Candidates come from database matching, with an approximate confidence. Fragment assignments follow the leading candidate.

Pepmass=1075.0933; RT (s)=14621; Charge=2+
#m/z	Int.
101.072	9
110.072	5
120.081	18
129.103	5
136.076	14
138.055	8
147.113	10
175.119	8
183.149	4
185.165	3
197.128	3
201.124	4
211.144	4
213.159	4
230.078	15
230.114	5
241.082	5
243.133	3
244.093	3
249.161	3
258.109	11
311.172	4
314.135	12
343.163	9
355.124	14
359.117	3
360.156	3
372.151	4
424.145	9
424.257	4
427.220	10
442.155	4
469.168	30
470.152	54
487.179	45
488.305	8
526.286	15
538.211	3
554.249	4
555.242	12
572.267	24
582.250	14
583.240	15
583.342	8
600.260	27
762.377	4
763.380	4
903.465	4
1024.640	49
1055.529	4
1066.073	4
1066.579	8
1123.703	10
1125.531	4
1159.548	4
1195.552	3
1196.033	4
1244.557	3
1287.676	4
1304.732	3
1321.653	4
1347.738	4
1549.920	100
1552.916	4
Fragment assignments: y1 +K (147.113) | y4 +LEV (488.305) | y9 (1024.640) | y10 +V (1123.703) | y14 (1549.920) | b2 +QE (258.109) | b3 +N (372.151) | b4 +D (487.179) | b5 +I (600.260) | b10 (1125.531) | b12 +PV (1321.653) | y1-H2O (129.103) | b2-NH3 (241.082) | b3-NH3 (355.124) | b4-H2O (469.168) | b4-NH3 (470.152) | b5-H2O (582.250) | b5-NH3 (583.240) | a1 (101.072) | a2 (230.114) | a5 (572.267) | precursor-H2O++ (1066.073) | precursor-NH3++ (1066.579) | internal IP-CO (183.149) | internal LV-CO (185.165) | internal VP (197.128) | internal IP (211.144) | internal LV (213.159) | internal ND (230.078) | internal LE (243.133) | internal EN (244.093) | internal PVN (311.172) | internal PTD (314.135) | internal NDI (343.163) | internal END (359.117) | internal PVNL (424.257) | internal DIPT (427.220) | internal PTDLV (526.286)
Shortlist:
* QENDIPTDLVPVNLLLEVK 0.99
Mods: none; Elemental formula: C96H161N23O32; Calculated monoisotopic mass: 2148.1678 Da; Mass error: +2.0 ppm; Explained intensity: 79%; Backbone bonds with an ion: 9 of 18; Protein match: E3 ubiquitin-protein ligase DZIP3 (DZIP3, Q86Y13)

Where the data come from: Organism: Homo sapiens. The sample: material: cell line; strain: TOV112DR. Protein digestion was performed with trypsin. Spectra were acquired by HCD fragmentation.